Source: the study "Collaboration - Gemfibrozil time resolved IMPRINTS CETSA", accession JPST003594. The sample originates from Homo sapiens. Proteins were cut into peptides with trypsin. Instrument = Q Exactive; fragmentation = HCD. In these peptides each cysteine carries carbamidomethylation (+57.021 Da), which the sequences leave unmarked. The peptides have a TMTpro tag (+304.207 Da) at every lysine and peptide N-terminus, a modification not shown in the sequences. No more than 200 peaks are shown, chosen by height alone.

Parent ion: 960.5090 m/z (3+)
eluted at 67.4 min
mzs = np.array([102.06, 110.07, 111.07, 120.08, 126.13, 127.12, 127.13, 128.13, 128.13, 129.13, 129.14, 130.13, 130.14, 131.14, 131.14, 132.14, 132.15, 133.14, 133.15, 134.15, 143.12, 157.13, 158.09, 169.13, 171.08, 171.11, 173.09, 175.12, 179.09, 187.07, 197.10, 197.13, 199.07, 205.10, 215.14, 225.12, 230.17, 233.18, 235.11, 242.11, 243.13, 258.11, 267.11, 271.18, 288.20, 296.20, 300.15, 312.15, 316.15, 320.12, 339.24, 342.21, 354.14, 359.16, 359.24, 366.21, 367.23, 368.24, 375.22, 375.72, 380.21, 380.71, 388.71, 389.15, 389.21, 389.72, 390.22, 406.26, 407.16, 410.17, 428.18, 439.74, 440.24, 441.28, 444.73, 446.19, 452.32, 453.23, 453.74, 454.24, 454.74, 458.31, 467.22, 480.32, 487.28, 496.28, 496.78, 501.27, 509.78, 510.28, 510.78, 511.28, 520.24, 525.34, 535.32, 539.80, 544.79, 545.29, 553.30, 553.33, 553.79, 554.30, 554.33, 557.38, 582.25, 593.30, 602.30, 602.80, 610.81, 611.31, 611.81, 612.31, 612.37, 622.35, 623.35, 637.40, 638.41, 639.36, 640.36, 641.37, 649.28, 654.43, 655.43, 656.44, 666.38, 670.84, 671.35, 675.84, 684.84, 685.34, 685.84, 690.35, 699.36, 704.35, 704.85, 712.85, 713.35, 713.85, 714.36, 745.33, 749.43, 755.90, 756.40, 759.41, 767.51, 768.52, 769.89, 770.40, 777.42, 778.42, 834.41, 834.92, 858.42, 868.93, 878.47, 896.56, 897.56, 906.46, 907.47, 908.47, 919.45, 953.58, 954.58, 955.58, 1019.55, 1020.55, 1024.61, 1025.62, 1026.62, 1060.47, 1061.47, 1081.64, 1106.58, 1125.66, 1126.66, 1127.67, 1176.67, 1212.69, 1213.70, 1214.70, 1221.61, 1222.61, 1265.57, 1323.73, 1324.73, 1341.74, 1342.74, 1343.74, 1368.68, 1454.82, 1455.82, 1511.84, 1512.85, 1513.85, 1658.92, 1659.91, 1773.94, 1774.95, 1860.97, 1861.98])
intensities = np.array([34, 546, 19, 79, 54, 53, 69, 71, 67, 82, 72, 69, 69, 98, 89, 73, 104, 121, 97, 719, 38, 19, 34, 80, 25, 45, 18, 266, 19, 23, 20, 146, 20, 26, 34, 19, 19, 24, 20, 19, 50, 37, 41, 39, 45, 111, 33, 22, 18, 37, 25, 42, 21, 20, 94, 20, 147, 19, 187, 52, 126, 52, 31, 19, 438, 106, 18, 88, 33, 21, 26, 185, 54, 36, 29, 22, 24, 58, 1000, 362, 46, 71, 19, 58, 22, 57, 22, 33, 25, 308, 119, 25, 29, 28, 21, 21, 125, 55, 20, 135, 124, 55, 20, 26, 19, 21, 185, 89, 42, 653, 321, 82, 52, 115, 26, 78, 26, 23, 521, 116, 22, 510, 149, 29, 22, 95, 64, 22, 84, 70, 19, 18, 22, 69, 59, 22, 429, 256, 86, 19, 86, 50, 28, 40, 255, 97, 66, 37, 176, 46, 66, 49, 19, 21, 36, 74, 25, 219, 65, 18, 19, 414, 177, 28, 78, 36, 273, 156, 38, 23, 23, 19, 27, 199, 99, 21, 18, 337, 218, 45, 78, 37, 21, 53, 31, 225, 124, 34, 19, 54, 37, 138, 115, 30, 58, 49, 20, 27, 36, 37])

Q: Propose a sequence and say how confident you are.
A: TFSHELSDFGLESTAGEIPVVAIR
Estimated probability: 0.99

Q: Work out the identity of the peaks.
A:
102.06: imm. E
110.07: imm. H
111.07: imm. H isotope
120.08: imm. F
126.13: reporter ion
127.12: reporter ion
127.13: reporter ion
128.13: reporter ion
128.13: reporter ion
129.13: reporter ion
129.14: reporter ion
130.13: reporter ion
130.14: reporter ion
131.14: reporter ion
131.14: reporter ion
132.14: reporter ion
132.15: reporter ion
133.14: reporter ion
133.15: reporter ion
134.15: reporter ion
143.12: internal GL-CO
158.09: y1-NH3
169.13: internal PV-CO
171.11: internal GL
173.09: internal TA
175.12: y1
187.07: internal GE
197.13: internal PV
205.10: internal FG
215.14: internal EL-CO
225.12: internal EL-H2O
235.11: internal FS
243.13: internal EL
258.11: internal AGE
267.11: internal HE
271.18: y2-NH3
288.20: y2
296.20: internal PVV
300.15: internal GLE
316.15: internal LSD
320.12: internal DFG
342.21: y3-NH3
354.14: internal SHE
359.16: internal TAGE
359.24: y3
367.23: internal PVVA
368.24: internal PVVA isotope
380.21: b4-H2O^2
380.71: b4-H2O^2 isotope
389.21: b4^2
389.72: b4^2 isotope
390.22: b4^2 2nd isotope
406.26: b1
407.16: internal SDFG
441.28: y4-NH3
444.73: b5-H2O^2
453.74: b5^2
454.24: b5^2 isotope
454.74: b5^2 2nd isotope
458.31: y4
467.22: internal SHEL
480.32: internal PVVAI
501.27: b6-H2O^2
510.28: b6^2
510.78: b6^2 isotope
511.28: b6^2 2nd isotope
525.34: a2
535.32: b2-H2O
544.79: b7-H2O^2
545.29: b7-H2O^2 isotope
553.33: b2
553.79: b7^2
554.30: b7^2 isotope
554.33: b2 isotope
557.38: y5
602.30: b8-H2O^2
602.80: b8-H2O^2 isotope
611.31: b8^2
611.81: b8^2 isotope
612.31: b8^2 2nd isotope
612.37: a3
622.35: b3-H2O
623.35: b3-H2O isotope
637.40: y6-NH3
638.41: y6-NH3 isotope
640.36: b3
641.37: b3 isotope
654.43: y6
655.43: y6 isotope
656.44: y6 2nd isotope
675.84: b9-H2O^2
684.84: b9^2
685.34: b9^2 isotope
685.84: b9^2 2nd isotope
704.35: b10-H2O^2
704.85: b10-H2O^2 isotope
713.35: b10^2
713.85: b10^2 isotope
714.36: b10^2 2nd isotope
749.43: a4
759.41: b4-H2O
767.51: y7
768.52: y7 isotope
769.89: b11^2
770.40: b11^2 isotope
777.42: b4
778.42: b4 isotope
834.41: b12^2
834.92: b12^2 isotope
868.93: b13-H2O^2
878.47: y17-H2O^2
896.56: y8
897.56: y8 isotope
906.46: b5
907.47: b5 isotope
908.47: b5 2nd isotope
919.45: b14-H2O^2
953.58: y9
954.58: y9 isotope
955.58: y9 2nd isotope
1019.55: b6
1020.55: b6 isotope
1024.61: y10
1025.62: y10 isotope
1026.62: y10 2nd isotope
1106.58: b7
1125.66: y11
1126.66: y11 isotope
1127.67: y11 2nd isotope
1212.69: y12
1213.70: y12 isotope
1214.70: y12 2nd isotope
1221.61: b8
1222.61: b8 isotope
1323.73: y13-H2O
1324.73: y13-H2O isotope
1341.74: y13
1342.74: y13 isotope
1343.74: y13 2nd isotope
1368.68: b9
1454.82: y14
1455.82: y14 isotope
1511.84: y15
1512.85: y15 isotope
1513.85: y15 2nd isotope
1658.92: y16
1659.91: y16 isotope
1773.94: y17
1774.95: y17 isotope
1860.97: y18
1861.98: y18 isotope

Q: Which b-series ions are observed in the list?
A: b1, b2, b3, b4, b5, b6, b7, b8, b9, b10, b11 and b12.

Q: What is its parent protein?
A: Protein disulfide-isomerase A3 (PDIA3, P30101), residues 306 to 329.

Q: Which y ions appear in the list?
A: y1, y2, y3, y4, y5, y6, y7, y8, y9, y10, y11, y12, y13, y14, y15, y16, y17 and y18.